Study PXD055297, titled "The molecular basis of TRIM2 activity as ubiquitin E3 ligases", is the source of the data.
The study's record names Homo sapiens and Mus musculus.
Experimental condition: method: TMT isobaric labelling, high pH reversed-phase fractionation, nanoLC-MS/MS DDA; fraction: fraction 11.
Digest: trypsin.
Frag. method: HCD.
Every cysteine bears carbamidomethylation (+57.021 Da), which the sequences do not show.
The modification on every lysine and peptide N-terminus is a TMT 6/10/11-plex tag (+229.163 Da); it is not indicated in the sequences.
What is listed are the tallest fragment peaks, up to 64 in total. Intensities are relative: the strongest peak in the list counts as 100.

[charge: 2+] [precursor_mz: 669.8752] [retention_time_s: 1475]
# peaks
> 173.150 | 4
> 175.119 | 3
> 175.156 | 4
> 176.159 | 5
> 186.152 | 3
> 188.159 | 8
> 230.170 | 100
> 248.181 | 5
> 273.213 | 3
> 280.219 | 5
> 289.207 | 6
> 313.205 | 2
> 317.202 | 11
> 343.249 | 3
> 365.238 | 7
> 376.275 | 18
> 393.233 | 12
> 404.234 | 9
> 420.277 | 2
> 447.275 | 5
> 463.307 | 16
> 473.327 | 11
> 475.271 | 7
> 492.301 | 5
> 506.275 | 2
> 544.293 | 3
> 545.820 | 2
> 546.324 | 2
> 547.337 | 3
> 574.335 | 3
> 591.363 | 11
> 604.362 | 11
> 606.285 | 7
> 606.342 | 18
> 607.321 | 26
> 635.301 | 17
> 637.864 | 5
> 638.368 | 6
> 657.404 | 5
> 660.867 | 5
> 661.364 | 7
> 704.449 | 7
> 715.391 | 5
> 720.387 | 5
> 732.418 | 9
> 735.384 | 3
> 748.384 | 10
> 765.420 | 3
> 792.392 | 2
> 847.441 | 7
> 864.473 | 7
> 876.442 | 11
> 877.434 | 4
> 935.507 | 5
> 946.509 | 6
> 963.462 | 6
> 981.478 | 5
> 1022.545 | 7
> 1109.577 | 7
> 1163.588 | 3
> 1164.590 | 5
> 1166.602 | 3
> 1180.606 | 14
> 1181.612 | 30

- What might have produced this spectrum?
  SSACLQSK
Confidence: confident, 99%

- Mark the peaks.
  intact tag	230.170
y1	376.275
b4	635.301
y2	463.307
b6	876.442
b1	317.202
y3	591.363
b5	748.384
b2	404.234
y4	704.449
b3	475.271
prec-NH3++	661.364
y7	1022.545
y5	864.473
a1	289.207
y6	935.507
prec-H2O++	660.867
a5	720.387
a3	447.275
y3-NH3	574.335

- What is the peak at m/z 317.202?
  The ion at m/z 317.202 is b1, corresponding to the first residue (S), charge 1+.